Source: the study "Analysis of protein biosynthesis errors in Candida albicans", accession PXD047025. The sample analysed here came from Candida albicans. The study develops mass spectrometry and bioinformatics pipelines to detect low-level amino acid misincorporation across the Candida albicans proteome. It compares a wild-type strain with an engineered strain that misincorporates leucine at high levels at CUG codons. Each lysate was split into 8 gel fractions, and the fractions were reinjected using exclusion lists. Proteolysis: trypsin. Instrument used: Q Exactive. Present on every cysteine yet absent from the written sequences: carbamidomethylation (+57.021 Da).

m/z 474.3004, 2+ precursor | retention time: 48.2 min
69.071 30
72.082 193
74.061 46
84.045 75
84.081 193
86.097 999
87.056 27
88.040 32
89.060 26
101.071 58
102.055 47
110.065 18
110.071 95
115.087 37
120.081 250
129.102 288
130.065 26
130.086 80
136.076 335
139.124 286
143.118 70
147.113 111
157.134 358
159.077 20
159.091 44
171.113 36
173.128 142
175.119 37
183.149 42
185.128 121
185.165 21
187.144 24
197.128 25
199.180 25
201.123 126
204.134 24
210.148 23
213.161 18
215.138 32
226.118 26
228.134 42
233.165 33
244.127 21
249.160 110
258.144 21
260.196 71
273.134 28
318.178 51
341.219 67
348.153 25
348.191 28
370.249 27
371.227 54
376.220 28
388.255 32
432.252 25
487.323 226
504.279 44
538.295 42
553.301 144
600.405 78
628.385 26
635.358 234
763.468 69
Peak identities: 72.082 = imm V, 84.045 = imm Q-NH3, 84.081 = imm K-NH3, 86.097 = imm L/I, 101.071 = imm Q, 129.102 = y1-H2O, 130.086 = y1-NH3, 136.076 = imm Y, 147.113 = y1, 157.134 = a2, 185.128 = b2, 185.165 = internal-IV-CO, 213.161 = internal-IV, 228.134 = internal-VQ, 260.196 = y2, 341.219 = internal-IVQ, 348.191 = b3, 371.227 = y3-NH3, 376.220 = internal-YIV, 388.255 = y3, 487.323 = y4, 504.279 = internal-YIVQ, 600.405 = y5, 763.468 = y6
Potential peptides:
  ALYIVQLK | almost certain, 99%
Mass error: +1.2 ppm | Explained intensity: 60% | Cleavages seen: 6 of 7 | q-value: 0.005